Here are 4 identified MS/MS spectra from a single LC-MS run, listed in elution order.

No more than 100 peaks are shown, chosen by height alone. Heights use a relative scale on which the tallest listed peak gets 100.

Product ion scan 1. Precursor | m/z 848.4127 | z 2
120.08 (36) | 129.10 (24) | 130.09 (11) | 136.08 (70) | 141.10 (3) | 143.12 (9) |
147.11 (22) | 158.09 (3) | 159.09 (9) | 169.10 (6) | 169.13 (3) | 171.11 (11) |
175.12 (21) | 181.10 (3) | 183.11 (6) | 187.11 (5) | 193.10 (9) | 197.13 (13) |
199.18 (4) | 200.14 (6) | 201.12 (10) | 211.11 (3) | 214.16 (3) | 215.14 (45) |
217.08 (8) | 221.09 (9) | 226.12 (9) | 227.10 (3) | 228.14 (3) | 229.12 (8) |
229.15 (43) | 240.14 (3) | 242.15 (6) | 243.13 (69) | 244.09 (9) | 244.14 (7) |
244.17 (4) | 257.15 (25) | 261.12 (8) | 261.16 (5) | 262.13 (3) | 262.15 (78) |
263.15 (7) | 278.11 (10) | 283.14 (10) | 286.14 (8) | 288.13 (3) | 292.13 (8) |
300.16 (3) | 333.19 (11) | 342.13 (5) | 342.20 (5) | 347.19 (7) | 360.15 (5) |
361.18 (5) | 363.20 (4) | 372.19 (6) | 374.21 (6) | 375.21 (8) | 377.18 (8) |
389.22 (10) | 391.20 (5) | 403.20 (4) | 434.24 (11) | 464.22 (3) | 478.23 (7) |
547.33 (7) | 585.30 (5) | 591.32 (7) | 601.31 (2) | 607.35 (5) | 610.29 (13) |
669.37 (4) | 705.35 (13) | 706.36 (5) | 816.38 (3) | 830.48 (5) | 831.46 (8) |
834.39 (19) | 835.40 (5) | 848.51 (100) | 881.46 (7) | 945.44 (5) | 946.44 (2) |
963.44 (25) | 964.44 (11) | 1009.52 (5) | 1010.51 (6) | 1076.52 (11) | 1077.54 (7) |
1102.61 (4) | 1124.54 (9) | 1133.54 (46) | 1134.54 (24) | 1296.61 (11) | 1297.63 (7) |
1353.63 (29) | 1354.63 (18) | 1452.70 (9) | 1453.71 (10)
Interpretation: IEVGYGLEENLTDSR with an M+1 precursor
Match probability: 90%
Precursor neutral mass: 1694.811 Da (M+1 peak)
Annotated peaks: imm. Y at 136.08, GL-CO internal at 143.12, y1-NH3+ at 158.09, GL internal at 171.11, y1+ at 175.12, GY-CO internal at 193.10, NL-CO internal at 200.14, EV-CO internal at 201.12, EV-H2O internal at 211.11, a2+ at 215.14, TD internal at 217.08, GY internal at 221.09, NL internal at 228.14, EV internal at 229.12, b2+ at 243.13, EN internal at 244.09, y2-H2O+ at 244.14, y2+ at 262.15, y2+ iso1 at 263.15, GYG internal at 278.11, EVG internal at 286.14, GLE internal at 300.16, b3+ at 342.20, y3+ at 377.18, GYGL internal at 391.20, y4+ at 478.23, y5+ at 591.32, y6+ at 705.35, y6+ iso1 at 706.36, y7-H2O+ at 816.38, y7+ at 834.39, y7+ iso1 at 835.40, y8+ at 963.44, y8+ iso1 at 964.44, y9+ at 1076.52, y10+ at 1133.54, y10+ iso1 at 1134.54, y11+ at 1296.61, y12+ at 1353.63, y12+ iso1 at 1354.63, y13+ at 1452.70, y13+ iso1 at 1453.71

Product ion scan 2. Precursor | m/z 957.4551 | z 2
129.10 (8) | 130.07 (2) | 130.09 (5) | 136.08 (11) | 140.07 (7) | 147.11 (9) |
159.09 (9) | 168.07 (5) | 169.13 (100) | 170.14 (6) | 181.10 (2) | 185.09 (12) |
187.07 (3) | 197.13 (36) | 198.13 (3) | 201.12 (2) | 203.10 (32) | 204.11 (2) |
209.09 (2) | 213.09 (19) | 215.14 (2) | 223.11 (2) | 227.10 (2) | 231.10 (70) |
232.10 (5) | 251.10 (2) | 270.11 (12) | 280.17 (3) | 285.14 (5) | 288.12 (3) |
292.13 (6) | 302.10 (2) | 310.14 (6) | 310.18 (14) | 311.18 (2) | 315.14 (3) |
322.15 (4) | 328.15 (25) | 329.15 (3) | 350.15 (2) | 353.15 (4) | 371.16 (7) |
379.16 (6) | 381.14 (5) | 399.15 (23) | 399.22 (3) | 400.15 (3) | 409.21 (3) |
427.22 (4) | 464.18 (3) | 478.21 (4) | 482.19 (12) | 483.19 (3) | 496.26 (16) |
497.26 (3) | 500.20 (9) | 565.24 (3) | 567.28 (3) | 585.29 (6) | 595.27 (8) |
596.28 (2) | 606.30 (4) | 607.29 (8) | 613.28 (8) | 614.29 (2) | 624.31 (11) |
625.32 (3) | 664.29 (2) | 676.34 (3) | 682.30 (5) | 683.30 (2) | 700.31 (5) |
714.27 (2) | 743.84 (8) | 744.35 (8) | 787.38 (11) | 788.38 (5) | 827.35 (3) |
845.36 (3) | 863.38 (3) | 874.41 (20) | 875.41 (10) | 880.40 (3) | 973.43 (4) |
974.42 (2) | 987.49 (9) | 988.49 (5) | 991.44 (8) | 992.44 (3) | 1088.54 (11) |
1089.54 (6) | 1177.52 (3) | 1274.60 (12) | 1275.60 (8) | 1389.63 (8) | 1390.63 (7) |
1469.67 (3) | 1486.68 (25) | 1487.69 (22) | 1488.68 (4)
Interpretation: TEPVPDGETLSYQWYK with an M+1 precursor
Match probability: 99%
Precursor neutral mass: 1912.896 Da (M+1 peak)
Annotated peaks: y1-H2O+ at 129.10, y1-NH3+ at 130.09, imm. Y at 136.08, y1+ at 147.11, imm. W at 159.09, PV-CO internal at 169.13, PV-CO internal iso1 at 170.14, GE internal at 187.07, PV internal at 197.13, PV internal iso1 at 198.13, LS internal at 201.12, a2+ at 203.10, a2+ iso1 at 204.11, EP-H2O internal at 209.09, b2-H2O+ at 213.09, TL internal at 215.14, SY-CO internal at 223.11, EP internal at 227.10, b2+ at 231.10, b2+ iso1 at 232.10, SY internal at 251.10, PDG internal at 270.11, GET internal at 288.12, YQ internal at 292.13, DGE internal at 302.10, b3-H2O+ at 310.14, y2+ at 310.18, y2+ iso1 at 311.18, QW internal at 315.14, WY-CO internal at 322.15, b3+ at 328.15, b3+ iso1 at 329.15, WY internal at 350.15, SYQ internal at 379.16, PDGE internal at 399.15, a4+ at 399.22, PDGE internal iso1 at 400.15, b4-H2O+ at 409.21, b4+ at 427.22, YQW internal at 478.21, y3+ at 496.26, y3+ iso1 at 497.26, PDGET internal at 500.20, SYQW internal at 565.24, PVPDGE internal at 595.27, PVPDGE internal iso1 at 596.28, y4-H2O+ at 606.30, y4-NH3+ at 607.29, PDGETL internal at 613.28, PDGETL internal iso1 at 614.29, y4+ at 624.31, y4+ iso1 at 625.32, y12++ at 743.84, y12++ iso1 at 744.35, y5+ at 787.38, y5+ iso1 at 788.38, y6+ at 874.41, y6+ iso1 at 875.41, y7+ at 987.49, y7+ iso1 at 988.49, y8+ at 1088.54, y8+ iso1 at 1089.54, y10+ at 1274.60, y10+ iso1 at 1275.60, y11+ at 1389.63, y11+ iso1 at 1390.63, y12-NH3+ at 1469.67, y12+ at 1486.68, y12+ iso1 at 1487.69, y12+ iso2 at 1488.68

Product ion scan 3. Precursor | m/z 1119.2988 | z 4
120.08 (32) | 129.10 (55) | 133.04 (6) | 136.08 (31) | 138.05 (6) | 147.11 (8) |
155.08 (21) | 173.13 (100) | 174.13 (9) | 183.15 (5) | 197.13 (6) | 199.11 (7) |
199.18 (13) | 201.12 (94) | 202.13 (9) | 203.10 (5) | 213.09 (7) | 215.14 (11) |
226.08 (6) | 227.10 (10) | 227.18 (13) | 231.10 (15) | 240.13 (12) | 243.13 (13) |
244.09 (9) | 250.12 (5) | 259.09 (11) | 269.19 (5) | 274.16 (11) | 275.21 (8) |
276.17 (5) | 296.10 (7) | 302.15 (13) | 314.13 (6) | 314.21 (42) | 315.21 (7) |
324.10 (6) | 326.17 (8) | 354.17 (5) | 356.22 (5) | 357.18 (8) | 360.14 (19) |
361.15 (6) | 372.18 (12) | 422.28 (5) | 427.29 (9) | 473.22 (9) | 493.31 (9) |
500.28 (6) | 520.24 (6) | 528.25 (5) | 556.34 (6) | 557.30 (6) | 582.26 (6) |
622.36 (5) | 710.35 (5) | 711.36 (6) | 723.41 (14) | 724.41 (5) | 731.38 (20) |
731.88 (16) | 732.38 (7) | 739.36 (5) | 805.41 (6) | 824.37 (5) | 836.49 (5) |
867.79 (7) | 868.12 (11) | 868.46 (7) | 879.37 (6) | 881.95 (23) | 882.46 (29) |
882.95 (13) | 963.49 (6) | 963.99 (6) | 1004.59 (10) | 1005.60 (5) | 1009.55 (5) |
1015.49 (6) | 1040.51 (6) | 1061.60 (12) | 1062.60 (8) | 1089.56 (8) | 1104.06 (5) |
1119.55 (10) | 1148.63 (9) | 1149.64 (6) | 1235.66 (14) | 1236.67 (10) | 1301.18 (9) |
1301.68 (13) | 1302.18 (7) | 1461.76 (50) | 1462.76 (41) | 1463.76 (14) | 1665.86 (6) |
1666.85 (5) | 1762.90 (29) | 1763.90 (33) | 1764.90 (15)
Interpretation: TVILEEKPNQGGQC[Carbamidomethyl]YITEEIENYPGFPESSGPALTEAFKK with an M+3 precursor
Match probability: 90%
Precursor neutral mass: 4473.166 Da (M+3 peak)
Annotated peaks: imm. F at 120.08, y1-H2O+ at 129.10, imm. C(cam) at 133.04, imm. Y at 136.08, y1+ at 147.11, PG internal at 155.08, a2+ at 173.13, a2+ iso1 at 174.13, IT-H2O internal at 197.13, PE-CO internal at 199.11, IL-CO internal at 199.18, b2+ at 201.12, b2+ iso1 at 202.13, TE-CO internal at 203.10, TE-H2O internal at 213.09, IT internal at 215.14, EN-H2O internal at 226.08, PE internal at 227.10, IL internal at 227.18, TE internal at 231.10, LE internal at 243.13, EN internal at 244.09, EE internal at 259.09, y2+ at 275.21, FK internal at 276.17, PGF internal at 302.15, PES internal at 314.13, b3+ at 314.21, b3+ iso1 at 315.21, C[Carbamidomethyl]Y internal at 324.10, ILE internal at 356.22, IEN internal at 357.18, TEE internal at 360.14, TEE internal iso1 at 361.15, LEE internal at 372.18, y3+ at 422.28, b4+ at 427.29, ITEE internal at 473.22, y4+ at 493.31, IENY internal at 520.24, PGFPE internal at 528.25, b5+ at 556.34, PNQGGQ internal at 582.26, y5+ at 622.36, y6+ at 723.41, y6+ iso1 at 724.41, y14++ at 731.38, y14++ iso1 at 731.88, y14++ iso2 at 732.38, y7+ at 836.49, y17++ at 881.95, y17++ iso1 at 882.46, y17++ iso2 at 882.95, y18++ at 963.49, y18++ iso1 at 963.99, y9+ at 1004.59, y9+ iso1 at 1005.60, y10+ at 1061.60, y10+ iso1 at 1062.60, y11+ at 1148.63, y11+ iso1 at 1149.64, y12+ at 1235.66, y12+ iso1 at 1236.67, y14+ at 1461.76, y14+ iso1 at 1462.76, y14+ iso2 at 1463.76, y16+ at 1665.86, y16+ iso1 at 1666.85, y17+ at 1762.90, y17+ iso1 at 1763.90, y17+ iso2 at 1764.90

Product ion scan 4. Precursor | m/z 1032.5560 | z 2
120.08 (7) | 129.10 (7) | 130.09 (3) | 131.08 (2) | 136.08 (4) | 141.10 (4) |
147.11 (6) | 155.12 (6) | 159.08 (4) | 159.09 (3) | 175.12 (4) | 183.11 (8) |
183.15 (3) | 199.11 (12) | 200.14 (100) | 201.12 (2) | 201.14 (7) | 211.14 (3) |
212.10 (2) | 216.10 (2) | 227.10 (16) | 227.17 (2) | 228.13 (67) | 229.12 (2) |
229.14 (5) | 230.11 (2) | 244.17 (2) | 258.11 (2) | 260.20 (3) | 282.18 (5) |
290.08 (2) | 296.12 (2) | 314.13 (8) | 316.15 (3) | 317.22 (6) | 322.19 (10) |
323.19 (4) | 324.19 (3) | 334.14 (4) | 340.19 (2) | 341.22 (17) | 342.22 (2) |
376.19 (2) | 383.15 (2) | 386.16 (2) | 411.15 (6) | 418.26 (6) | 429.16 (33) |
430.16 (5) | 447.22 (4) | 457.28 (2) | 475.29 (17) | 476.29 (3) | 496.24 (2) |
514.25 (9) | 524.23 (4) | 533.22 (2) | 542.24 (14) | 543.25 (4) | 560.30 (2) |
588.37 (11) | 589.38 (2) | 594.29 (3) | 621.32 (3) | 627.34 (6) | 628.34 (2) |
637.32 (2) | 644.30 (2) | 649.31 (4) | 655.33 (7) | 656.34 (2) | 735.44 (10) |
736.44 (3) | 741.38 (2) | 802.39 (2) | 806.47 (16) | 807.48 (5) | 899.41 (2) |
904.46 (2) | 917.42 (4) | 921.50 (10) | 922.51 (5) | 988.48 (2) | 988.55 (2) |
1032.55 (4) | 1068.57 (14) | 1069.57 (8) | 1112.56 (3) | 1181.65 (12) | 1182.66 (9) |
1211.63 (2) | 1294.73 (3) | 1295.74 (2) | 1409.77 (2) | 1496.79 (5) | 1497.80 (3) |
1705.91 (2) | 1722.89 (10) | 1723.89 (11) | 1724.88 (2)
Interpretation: NILPESDILFDAFLGTGLK with an M+1 precursor
Match probability: 99%
Precursor neutral mass: 2063.097 Da (M+1 peak)
Annotated peaks: imm. F at 120.08, y1-H2O+ at 129.10, y1-NH3+ at 130.09, GT-CO internal at 131.08, y1+ at 147.11, GT internal at 159.08, LP-CO internal at 183.15, PE-CO internal at 199.11, a2+ at 200.14, DI-CO internal at 201.12, a2+ iso1 at 201.14, LP internal at 211.14, GTG internal at 216.10, PE internal at 227.10, IL internal at 227.17, b2+ at 228.13, DI internal at 229.12, b2+ iso1 at 229.14, y2+ at 260.20, PES-H2O internal at 296.12, PES internal at 314.13, SDI internal at 316.15, y3+ at 317.22, b3-NH3+ at 324.19, FDA internal at 334.14, LPE internal at 340.19, b3+ at 341.22, b3+ iso1 at 342.22, LFD internal at 376.19, y4+ at 418.26, PESD internal at 429.16, PESD internal iso1 at 430.16, LFDA internal at 447.22, y5-H2O+ at 457.28, y5+ at 475.29, y5+ iso1 at 476.29, PESDI internal at 542.24, PESDI internal iso1 at 543.25, y6+ at 588.37, y6+ iso1 at 589.38, b6-NH3+ at 637.32, PESDIL internal at 655.33, y7+ at 735.44, y7+ iso1 at 736.44, y8+ at 806.47, y8+ iso1 at 807.48, y9+ at 921.50, y9+ iso1 at 922.51, y10+ at 1068.57, y10+ iso1 at 1069.57, y11+ at 1181.65, y11+ iso1 at 1182.66, y12+ at 1294.73, y12+ iso1 at 1295.74, y13+ at 1409.77, y14+ at 1496.79, y14+ iso1 at 1497.80, y16+ at 1722.89, y16+ iso1 at 1723.89, y16+ iso2 at 1724.88

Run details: Origin (species): Treponema denticola ATCC 35405. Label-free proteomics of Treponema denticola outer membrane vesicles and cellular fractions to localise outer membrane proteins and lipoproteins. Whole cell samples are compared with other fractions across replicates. Conditions of this sample: strain: ATCC 35405. Protease for the digest: trypsin. The measurements were made on Q Exactive.